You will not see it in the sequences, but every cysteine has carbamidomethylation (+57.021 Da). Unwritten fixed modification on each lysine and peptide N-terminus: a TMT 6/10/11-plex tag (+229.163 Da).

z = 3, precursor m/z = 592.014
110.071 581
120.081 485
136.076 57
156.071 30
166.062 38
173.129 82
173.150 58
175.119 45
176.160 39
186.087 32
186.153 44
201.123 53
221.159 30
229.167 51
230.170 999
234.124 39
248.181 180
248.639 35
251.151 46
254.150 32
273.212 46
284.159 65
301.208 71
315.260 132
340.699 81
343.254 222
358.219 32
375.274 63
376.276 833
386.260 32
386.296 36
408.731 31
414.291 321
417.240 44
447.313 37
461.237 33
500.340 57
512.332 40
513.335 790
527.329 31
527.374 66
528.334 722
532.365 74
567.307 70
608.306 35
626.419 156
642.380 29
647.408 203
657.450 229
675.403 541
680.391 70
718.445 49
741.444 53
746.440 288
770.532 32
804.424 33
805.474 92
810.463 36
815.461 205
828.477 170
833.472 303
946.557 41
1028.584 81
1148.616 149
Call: LANFASLSDLHK
Reliability: 99%
Monoisotopic mass: 1773.0191 Da | Intensity explained: 80% | Cleavages seen: 11 of 11 | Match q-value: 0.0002 | Protein match: Acyl-coenzyme A diphosphatase NUDT19 (NUDT19, A8MXV4) | Species: Homo sapiens | Order not fixed by the main ion series: none
Annotation:
ion	m/z
cleaved tag	230.17
y1	376.28
y2	513.34
b3	528.33
immonium H	110.07
b4	675.40
immonium F	120.08
b2	414.29
b6	833.47
b5	746.44
b1	343.25
b6-H2O	815.46
a4	647.41
y5	828.48
y3	626.42
b9	1148.62
a1	315.26
a6	805.47
int SL-CO	173.13
y7	1028.58
a3	500.34
y4	741.44
int SL	201.12
a5	718.45
int LH	251.15
b7	946.56
y5-H2O	810.46
a2	386.30
int AN	186.09

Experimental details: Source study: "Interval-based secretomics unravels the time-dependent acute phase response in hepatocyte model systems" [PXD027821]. Species sampled: Homo sapiens. Sample details: material: secretome (cell culture supernatant). Digestion enzyme: trypsin. Measurements were performed with Q Exactive as the instrument.